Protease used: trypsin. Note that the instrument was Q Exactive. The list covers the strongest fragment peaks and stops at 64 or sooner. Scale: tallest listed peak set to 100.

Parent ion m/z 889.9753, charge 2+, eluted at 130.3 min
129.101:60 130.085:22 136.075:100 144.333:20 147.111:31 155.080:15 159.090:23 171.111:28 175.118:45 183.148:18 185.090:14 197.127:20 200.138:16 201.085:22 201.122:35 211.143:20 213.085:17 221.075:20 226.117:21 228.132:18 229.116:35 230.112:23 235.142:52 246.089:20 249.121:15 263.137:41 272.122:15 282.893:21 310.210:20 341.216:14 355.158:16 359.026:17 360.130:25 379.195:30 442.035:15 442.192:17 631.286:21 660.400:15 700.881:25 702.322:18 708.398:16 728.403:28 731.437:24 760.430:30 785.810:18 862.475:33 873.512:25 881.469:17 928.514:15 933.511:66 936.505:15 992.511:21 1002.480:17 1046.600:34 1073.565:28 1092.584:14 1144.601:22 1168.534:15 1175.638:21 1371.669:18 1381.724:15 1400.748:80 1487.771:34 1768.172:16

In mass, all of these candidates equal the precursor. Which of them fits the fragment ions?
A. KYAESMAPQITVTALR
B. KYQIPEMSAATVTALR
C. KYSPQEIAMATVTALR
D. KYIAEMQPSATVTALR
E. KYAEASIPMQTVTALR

The answer is C. Count of matched b and y ions: 3 for A, 4 for B, 11 for C, 4 for D and 3 for E.

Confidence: 0.99
Interpreted peaks: y1 175.118, y6 660.400, y7 731.437, y8 862.475, y9 933.511, y10 1046.600, y11 1175.638, y13 1400.748, y13++ 700.881, y14 1487.771, b3 379.195, internal PQE 355.158, internal SPQE 442.192, imm. Y 136.075
Another precursor seems to contribute: VYAEAETQESADDLAHEVSLAVYR (3+), giving b2 263.137, y6 708.398, y8 936.505, y9 1073.565, y10 1144.601